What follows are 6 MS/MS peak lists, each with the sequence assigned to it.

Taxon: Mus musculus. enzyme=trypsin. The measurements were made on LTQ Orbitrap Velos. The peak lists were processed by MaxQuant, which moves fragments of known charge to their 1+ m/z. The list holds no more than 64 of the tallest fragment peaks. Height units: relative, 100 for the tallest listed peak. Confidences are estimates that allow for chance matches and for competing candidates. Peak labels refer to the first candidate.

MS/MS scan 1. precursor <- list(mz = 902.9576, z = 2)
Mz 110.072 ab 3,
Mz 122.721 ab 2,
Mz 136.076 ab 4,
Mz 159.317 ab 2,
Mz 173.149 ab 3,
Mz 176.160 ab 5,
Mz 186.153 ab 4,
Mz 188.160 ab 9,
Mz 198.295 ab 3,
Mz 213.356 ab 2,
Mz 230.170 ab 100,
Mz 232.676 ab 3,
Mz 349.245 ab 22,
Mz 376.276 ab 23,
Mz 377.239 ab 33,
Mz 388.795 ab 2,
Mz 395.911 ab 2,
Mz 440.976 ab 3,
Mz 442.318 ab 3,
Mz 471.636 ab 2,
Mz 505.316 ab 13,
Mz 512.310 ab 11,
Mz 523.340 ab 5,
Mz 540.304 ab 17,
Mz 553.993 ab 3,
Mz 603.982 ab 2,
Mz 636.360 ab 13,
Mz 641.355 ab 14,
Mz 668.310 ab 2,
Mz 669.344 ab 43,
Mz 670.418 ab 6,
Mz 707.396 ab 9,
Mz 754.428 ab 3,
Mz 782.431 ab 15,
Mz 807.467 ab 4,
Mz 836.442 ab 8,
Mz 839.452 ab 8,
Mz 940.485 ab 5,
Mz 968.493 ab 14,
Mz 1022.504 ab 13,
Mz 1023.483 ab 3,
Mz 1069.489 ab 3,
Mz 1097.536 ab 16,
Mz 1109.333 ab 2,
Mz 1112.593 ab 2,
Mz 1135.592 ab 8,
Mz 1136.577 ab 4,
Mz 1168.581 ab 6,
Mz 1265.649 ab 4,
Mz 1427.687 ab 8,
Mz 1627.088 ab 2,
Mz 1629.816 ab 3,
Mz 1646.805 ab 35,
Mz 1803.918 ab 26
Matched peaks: 376.276 (y1 +K[+229.1629]); 505.316 (y2 +E); 636.360 (y3 +M); 707.396 (y4 +A); 836.442 (y5 +E); 1022.504 (y7 +GE); 1135.592 (y8 +L); 1427.687 (y10 +YE); 377.239 (b1 +[+229.1629]-F); 540.304 (b2 +Y); 669.344 (b3 +E); 782.431 (b4 +L); 839.452 (b5 +G); 968.493 (b6 +E); 1097.536 (b7 +E); 1168.581 (b8 +A); 349.245 (a1); 512.310 (a2); 641.355 (a3); 1803.918 (p); 136.076 (Y immonium); 230.170 (cleaved tag)
Shortlist:
* [+229.1629]-FYELGEEAMEK[+229.1629] isolated at M+1	high
PTMs: a TMT 6/10/11-plex tag on the N-terminus and a TMT 6/10/11-plex tag on K11 | Chemical formula: C76[13C]8H128N14[15N]2O25S | Calculated monoisotopic mass: 1802.9166 Da | Cleavages seen: 10 of 10 | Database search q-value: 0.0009 | Species: Mus musculus

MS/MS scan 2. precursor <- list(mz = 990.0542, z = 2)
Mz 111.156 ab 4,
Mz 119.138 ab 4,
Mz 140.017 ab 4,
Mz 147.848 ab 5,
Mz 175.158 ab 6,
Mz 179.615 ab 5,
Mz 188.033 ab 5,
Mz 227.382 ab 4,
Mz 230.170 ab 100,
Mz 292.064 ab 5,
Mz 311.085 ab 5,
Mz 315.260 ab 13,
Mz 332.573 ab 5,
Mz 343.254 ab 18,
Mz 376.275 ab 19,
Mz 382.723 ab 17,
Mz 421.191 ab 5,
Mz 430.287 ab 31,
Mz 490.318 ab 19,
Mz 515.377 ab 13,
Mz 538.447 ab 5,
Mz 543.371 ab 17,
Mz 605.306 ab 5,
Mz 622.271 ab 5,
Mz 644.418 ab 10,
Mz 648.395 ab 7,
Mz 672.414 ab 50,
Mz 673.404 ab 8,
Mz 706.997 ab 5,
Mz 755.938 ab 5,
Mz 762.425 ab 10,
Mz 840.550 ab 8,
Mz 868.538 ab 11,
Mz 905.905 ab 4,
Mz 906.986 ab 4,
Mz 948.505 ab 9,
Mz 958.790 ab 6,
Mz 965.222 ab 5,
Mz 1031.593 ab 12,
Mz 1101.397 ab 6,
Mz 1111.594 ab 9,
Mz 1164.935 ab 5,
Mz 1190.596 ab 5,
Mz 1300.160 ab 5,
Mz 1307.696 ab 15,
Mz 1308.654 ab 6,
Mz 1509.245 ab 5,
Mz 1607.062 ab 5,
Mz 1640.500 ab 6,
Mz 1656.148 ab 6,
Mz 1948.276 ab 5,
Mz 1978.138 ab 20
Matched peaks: 376.275 (y1 +K[+229.1629]); 490.318 (y2 +N); 648.395 (y4 +SA); 762.425 (y5 +N); 948.505 (y6 +W); 1111.594 (y7 +Y); 1307.696 (y9 +PV); 343.254 (b1 +[+229.1629]-L); 430.287 (b2 +S); 543.371 (b3 +L); 672.414 (b4 +E); 868.538 (b6 +PV); 1031.593 (b7 +Y); 315.260 (a1); 515.377 (a3); 644.418 (a4); 230.170 (cleaved tag)
Shortlist:
* [+229.1629]-LSLEPVYWNSANK[+229.1629]	very high
PTMs: a TMT 6/10/11-plex tag on the N-terminus and a TMT 6/10/11-plex tag on K13 | Chemical formula: C86[13C]8H145N19[15N]2O25 | Calculated monoisotopic mass: 1978.0930 Da | Error: +0.4 ppm | Cleavages seen: 10 of 12 | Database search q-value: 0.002 | Species: Mus musculus | Peptide ends: one end was not made by the enzyme

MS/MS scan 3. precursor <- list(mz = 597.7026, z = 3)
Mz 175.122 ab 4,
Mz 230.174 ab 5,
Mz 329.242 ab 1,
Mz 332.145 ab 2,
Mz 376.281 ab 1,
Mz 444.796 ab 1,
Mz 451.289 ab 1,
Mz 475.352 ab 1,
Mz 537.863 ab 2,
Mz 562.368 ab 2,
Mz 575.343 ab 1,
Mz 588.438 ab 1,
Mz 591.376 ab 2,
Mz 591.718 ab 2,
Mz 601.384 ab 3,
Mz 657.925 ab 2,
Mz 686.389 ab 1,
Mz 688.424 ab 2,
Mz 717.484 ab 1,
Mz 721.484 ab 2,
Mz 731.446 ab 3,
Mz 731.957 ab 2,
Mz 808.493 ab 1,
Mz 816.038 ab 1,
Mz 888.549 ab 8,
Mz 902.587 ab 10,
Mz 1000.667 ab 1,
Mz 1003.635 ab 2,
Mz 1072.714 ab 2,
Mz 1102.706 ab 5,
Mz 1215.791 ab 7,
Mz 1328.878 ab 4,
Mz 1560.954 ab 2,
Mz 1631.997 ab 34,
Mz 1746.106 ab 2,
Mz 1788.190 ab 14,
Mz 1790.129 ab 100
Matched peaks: 175.122 (y1 +R); 575.343 (y4 +ILC[+71.0371]); 688.424 (y5 +I); 888.549 (y7 +TV); 731.446 (y10^2 +K[+229.1629]TD); 329.242 (b1 +[+229.1629]-V); 902.587 (b4 +K[+229.1629]TD); 1003.635 (b5 +T); 1102.706 (b6 +V); 1215.791 (b7 +I); 1328.878 (b8 +I); 721.484 (b9^2 +L); 332.145 (y2-NH3); 591.376 (p-H2O^3); 1790.129 (p); 230.174 (cleaved tag)
Shortlist:
* [+229.1629]-VK[+229.1629]TDTVIILC[+71.0371]R isolated at M+1	very high
PTMs: a TMT 6/10/11-plex tag on the N-terminus, a TMT 6/10/11-plex tag on K2 and propionamide on C10 | Chemical formula: C74[13C]8H146N18[15N]2O21S | Calculated monoisotopic mass: 1789.0901 Da | Cleavages seen: 8 of 10 | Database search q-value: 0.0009 | Species: Mus musculus

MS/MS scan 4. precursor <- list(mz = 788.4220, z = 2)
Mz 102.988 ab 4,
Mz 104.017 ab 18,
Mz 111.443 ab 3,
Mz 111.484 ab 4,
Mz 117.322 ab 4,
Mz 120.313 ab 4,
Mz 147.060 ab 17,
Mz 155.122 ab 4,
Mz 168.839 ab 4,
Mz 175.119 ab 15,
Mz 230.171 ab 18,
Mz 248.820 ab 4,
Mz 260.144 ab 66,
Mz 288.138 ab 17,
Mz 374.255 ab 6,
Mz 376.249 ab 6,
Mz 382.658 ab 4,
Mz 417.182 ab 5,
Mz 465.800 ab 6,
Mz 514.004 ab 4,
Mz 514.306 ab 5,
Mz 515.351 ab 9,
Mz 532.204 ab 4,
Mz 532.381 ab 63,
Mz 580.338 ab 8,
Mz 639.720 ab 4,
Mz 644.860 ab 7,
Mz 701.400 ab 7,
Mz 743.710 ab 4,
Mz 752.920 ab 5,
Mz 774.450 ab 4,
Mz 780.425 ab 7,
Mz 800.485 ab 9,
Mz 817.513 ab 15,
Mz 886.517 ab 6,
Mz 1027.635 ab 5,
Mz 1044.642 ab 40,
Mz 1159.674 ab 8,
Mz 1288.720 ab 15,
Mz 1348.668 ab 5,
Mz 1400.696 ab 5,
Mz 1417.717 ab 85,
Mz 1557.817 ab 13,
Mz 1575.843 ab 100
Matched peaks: 175.119 (y1 +R); 532.381 (y2 +K[+229.1629]); 817.513 (y5 +GID); 465.800 (y6^2 +L); 1044.642 (y7 +N); 1159.674 (y8 +D); 580.338 (y8^2); 1288.720 (y9 +E); 644.860 (y9^2); 701.400 (y10^2 +L); 288.138 (b2 +C[+71.0371]L); 417.182 (b3 +E); 532.204 (b4 +D); 515.351 (y2-NH3); 800.485 (y5-NH3); 514.306 (y7-NH3^2); 147.060 (a1); 260.144 (a2); 1575.843 (p); 230.171 (cleaved tag)
Shortlist:
* C[+71.0371]LEDNLGIDK[+229.1629]R	very high
PTMs: propionamide on C1 and a TMT 6/10/11-plex tag on K10 | Chemical formula: C63[13C]4H115N18[15N]O22S | Calculated monoisotopic mass: 1574.8289 Da | Error: +0.3 ppm | Cleavages seen: 8 of 10 | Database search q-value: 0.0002

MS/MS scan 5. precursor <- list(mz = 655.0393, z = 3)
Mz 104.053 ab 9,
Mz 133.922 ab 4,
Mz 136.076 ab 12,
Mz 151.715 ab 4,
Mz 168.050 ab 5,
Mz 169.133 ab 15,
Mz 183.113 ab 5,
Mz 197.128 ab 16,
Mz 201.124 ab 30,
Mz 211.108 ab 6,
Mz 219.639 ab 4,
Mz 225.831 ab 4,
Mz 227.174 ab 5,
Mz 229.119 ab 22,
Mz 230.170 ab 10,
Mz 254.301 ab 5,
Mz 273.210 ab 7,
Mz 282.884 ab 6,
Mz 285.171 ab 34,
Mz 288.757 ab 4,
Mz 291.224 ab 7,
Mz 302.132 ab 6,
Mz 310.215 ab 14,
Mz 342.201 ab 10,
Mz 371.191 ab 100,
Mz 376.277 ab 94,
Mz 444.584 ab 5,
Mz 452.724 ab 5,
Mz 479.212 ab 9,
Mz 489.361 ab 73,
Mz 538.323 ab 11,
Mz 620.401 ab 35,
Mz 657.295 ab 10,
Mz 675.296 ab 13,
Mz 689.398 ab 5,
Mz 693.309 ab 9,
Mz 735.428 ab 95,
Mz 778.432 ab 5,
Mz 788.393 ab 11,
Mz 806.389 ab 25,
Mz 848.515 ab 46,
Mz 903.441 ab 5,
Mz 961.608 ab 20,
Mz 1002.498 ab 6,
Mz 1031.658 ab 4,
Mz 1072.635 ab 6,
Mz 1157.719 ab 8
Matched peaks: 376.277 (y1 +K[+229.1629]); 489.361 (y2 +I); 620.401 (y3 +M); 735.428 (y4 +D); 848.515 (y5 +L); 961.608 (y6 +I); 1157.719 (y8 +PV); 229.119 (b2 +EV); 693.309 (b6); 806.389 (b7 +L); 903.441 (b8 +P); 211.108 (b2-H2O); 675.296 (b6-H2O); 788.393 (b7-H2O); 201.124 (a2); 169.133 (internal-PV-CO); 197.128 (internal-PV); 227.174 (internal-IL); 310.215 (internal-LPV); 342.201 (internal-ILD); 479.212 (internal-DSYL); 538.323 (internal-PVILD); 104.053 (M immonium); 136.076 (Y immonium); 230.170 (cleaved tag)
Shortlist:
* EVVDSYLPVILDMIK[+229.1629]	very high
PTMs: a TMT 6/10/11-plex tag on K15 | Chemical formula: C88[13C]4H152N17[15N]O26S | Calculated monoisotopic mass: 1962.0950 Da | Error: +0.5 ppm | Cleavages seen: 10 of 14 | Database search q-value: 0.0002 | Species: Mus musculus

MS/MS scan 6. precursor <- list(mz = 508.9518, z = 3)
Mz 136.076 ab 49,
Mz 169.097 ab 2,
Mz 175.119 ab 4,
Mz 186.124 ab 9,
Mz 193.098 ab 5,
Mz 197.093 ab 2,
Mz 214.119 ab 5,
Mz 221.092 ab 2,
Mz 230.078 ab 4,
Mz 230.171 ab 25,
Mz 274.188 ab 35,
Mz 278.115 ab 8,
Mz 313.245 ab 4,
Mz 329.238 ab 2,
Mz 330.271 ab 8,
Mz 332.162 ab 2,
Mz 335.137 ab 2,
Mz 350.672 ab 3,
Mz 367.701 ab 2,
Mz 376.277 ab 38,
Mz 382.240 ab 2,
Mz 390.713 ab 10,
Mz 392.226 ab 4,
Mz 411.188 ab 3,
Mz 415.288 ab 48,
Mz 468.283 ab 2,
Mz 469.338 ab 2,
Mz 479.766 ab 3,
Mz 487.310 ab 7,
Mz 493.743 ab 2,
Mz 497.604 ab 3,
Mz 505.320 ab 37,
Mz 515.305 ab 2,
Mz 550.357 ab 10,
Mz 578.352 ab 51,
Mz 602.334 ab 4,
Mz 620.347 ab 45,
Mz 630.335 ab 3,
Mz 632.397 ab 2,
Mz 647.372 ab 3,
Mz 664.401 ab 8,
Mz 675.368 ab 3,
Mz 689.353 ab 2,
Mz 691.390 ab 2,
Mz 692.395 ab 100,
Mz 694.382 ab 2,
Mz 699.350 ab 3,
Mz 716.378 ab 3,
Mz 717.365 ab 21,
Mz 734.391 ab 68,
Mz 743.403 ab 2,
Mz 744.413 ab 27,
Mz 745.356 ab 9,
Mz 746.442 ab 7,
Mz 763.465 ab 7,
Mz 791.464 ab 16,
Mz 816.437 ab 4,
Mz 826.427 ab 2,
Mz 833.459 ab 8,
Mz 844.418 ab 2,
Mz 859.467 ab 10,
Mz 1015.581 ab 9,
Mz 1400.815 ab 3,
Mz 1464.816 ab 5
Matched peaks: 376.277 (y1 +K[+229.1629]); 505.320 (y2 +E); 620.347 (y3 +D); 734.391 (y4 +N); 367.701 (y4^2); 833.459 (y5 +V); 415.288 (b2 +K[+229.1629]G); 578.352 (b3 +Y); 692.395 (b4 +N); 791.464 (b5 +V); 487.310 (y2-H2O); 602.334 (y3-H2O); 716.378 (y4-H2O); 717.365 (y4-NH3); 816.437 (y5-NH3); 675.368 (b4-NH3); 330.271 (a1); 550.357 (a3); 664.401 (a4); 763.465 (a5); 186.124 (internal-NV-CO); 193.098 (internal-GY-CO); 214.119 (internal-NV); 221.092 (internal-GY); 230.078 (internal-ND); 278.115 (internal-YN); 335.137 (internal-GYN); 136.076 (Y immonium); 230.171 (cleaved tag)
Shortlist:
* K[+229.1629]GYNVNDEK[+229.1629]	high
PTMs: a TMT 6/10/11-plex tag on K1 and a TMT 6/10/11-plex tag on K9 | Chemical formula: C61[13C]8H111N15[15N]2O21 | Calculated monoisotopic mass: 1523.8350 Da | Error: -0.9 ppm | Cleavages seen: 7 of 8 | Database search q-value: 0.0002 | Species: Mus musculus